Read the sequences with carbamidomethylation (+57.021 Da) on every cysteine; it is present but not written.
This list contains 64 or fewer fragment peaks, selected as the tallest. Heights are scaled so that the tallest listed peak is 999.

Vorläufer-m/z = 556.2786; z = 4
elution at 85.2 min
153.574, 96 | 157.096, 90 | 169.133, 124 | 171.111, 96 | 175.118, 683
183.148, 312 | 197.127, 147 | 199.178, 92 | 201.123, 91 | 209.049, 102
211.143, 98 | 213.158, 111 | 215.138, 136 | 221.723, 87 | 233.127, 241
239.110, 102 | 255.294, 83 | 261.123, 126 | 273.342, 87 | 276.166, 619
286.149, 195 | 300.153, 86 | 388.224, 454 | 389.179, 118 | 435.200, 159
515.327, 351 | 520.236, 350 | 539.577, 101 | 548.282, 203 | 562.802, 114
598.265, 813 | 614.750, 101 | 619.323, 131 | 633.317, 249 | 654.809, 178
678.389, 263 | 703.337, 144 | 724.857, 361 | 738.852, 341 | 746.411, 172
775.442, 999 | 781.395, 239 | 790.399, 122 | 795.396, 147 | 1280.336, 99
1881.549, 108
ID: RSFEFRPCDLPALLEDTR, fairly high, 90%
Modifications: only the fixed ones; Formula: C97H152N28O30S; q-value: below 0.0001; Species: Nitrospira moscoviensis; Observed mass: 2221.085 Da; Stretches of unproven order: R1-D9, E15-D16
Explained peaks: 175.118 is y1, 276.166 is y2, 520.236 is y4, 633.317 is y5, 598.265 is b9++, 654.809 is b10++, 703.337 is b11++, 738.852 is b12++, 795.396 is b13++, 562.802 is y10-H2O++

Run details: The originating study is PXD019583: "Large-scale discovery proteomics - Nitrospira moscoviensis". The biological source of the sample is Nitrospira moscoviensis. Conditions of this sample: run type: fraction series; strain: M-1; genome: NZ_CP011801.1; material: cells; medium: NOB mineral salts medium with nitrite; setting: membrane bioreactor, steady state; extract: soluble protein fraction, high pH reversed-phase fractionated; fraction: high pH fraction 6. Peptides were produced with trypsin as the protease. Spectrometer: Q Exactive.